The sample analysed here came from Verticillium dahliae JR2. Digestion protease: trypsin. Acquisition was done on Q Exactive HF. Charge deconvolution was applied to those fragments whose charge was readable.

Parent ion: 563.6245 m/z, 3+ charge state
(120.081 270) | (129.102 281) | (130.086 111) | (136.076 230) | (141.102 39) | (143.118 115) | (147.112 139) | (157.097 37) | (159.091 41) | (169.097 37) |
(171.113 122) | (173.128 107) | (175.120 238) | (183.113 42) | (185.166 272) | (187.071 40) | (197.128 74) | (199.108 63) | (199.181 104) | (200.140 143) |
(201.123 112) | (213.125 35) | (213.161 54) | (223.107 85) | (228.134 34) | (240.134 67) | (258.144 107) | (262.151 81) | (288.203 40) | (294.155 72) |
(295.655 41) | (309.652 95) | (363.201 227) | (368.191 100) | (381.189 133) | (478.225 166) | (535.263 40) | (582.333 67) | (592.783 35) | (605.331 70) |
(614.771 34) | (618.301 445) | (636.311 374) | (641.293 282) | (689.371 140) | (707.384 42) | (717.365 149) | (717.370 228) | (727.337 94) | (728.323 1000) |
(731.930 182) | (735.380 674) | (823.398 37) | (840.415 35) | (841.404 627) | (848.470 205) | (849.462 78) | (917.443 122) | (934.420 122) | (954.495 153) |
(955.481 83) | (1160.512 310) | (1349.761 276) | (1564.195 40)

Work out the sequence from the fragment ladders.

Since the precursor at m/z 563.6245 has charge 3+, its neutral mass is 1687.852 Da.

y series, C-terminal end first, starting from the mass of water plus a proton (19.018):
y1 175.120: +156.102 = R
y2 262.151: +87.031 = S
y3 363.201: +101.050 = T
y4 478.225: +115.024 = a mass that would fit D
y5 641.293: +163.068 = Y
y6 728.323: +87.030 = S
y7 841.404: +113.081 = L/I
y8 954.495: +113.091 = L/I
From the last y ion to the whole peptide (MH+): 734.36 = a stretch that the mass alone does not identify

b series from the N-terminal end, starting value H+ (1.007):
b? 294.155: +293.148 = maybe H + R; order not shown
b? 381.189: +87.034 = S
b? 535.263: +154.074 = maybe G + P; order not shown
b? 636.311: +101.048 = T
b? 735.380: +99.069 = V
b? 848.470: +113.090 = L/I

The steps fix [gap 293.148]S[gap 154.074]TVLLSY[gap 115.024]TSR, where a mass stands for residues that they leave open. Read L as L or I.

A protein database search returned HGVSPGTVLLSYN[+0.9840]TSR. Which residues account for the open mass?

- HGV: calculated 293.149, observed 293.148
- PG: calculated 154.074, observed 154.074
- N[+0.9840]: calculated 115.027, observed 115.024
Its calculated mass is 1687.853 Da, and the precursor gives 1687.852.

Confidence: 99%
Labelled peaks:
m/z 728.32: y6
m/z 735.38: b8
m/z 841.40: y7
m/z 618.30: b7-18
m/z 636.31: b7
m/z 641.29: y5
m/z 129.10: internal GV-28
m/z 185.17: internal VL-28
m/z 175.12: y1
m/z 136.08: immonium Y
m/z 717.37: b8-18
m/z 363.20: y3
m/z 848.47: b9
m/z 478.23: y4
m/z 954.50: y8
m/z 381.19: b4
m/z 201.12: internal TV
m/z 173.13: internal TV-28
m/z 258.14: internal GTV
m/z 368.19: b8^2+
m/z 309.65: b7-18^2+
m/z 262.15: y2
m/z 294.16: b3
m/z 240.13: internal GTV-18
m/z 213.16: internal VL
m/z 707.38: a8
m/z 183.11: internal TV-18
m/z 535.26: b6
m/z 157.10: internal GV
m/z 823.40: y7-18